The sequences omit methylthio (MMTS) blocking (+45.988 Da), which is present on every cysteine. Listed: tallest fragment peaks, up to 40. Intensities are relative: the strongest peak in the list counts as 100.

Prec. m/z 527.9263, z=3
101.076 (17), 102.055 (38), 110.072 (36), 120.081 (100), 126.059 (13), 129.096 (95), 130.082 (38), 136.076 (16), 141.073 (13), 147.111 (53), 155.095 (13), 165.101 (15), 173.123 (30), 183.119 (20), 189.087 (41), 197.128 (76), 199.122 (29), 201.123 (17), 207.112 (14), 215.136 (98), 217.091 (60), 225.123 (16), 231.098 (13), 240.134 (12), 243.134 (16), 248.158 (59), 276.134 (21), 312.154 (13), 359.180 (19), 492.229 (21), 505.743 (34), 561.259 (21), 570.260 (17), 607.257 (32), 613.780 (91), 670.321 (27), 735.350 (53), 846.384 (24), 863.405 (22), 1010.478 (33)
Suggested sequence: ELLSEFQKDDETK
Chance of being right: 99%
Mods: none
Calculated monoisotopic mass: 1580.7570 Da
Precursor error: +0.1 ppm
Explained intensity: 58%
Bonds covered: 10 of 12
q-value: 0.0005
Protein match: Succinate--CoA ligase [ADP-forming] subunit alpha (sucD, Q0PAY2)
Residues: 190-202
Organism: Campylobacter jejuni
Stretches of unproven order: E1-L2, D10-E11
Labelled peaks:
120.081  F immonium
215.136  a2+
613.780  y10++
248.158  y2+
147.111  y1+
735.350  y6+
102.055  a1+
505.743  y8++
1010.478  y8+
607.257  y5+
670.321  y11++
846.384  y7-NH3+
863.405  y7+
276.134  internal-FQ
492.229  y4+
561.259  y9-H2O++
570.260  y9++
201.123  internal-LS
243.134  b2+
225.123  b2-H2O+
231.098  internal-ET

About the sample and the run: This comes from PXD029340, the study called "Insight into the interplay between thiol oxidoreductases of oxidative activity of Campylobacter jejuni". The sample analysed here came from Campylobacter jejuni subsp. jejuni 81116. Conditions of this sample: strain: 81116; genome: CP000814; material: cells; extract: periplasmic proteins (osmotic shock, TCA precipitation); medium: BHI with 5% fetal bovine serum; time: 16-18 h; setting: microaerobic, 37 °C. The proteins underwent trypsin digestion. Spectra were acquired on Q Exactive.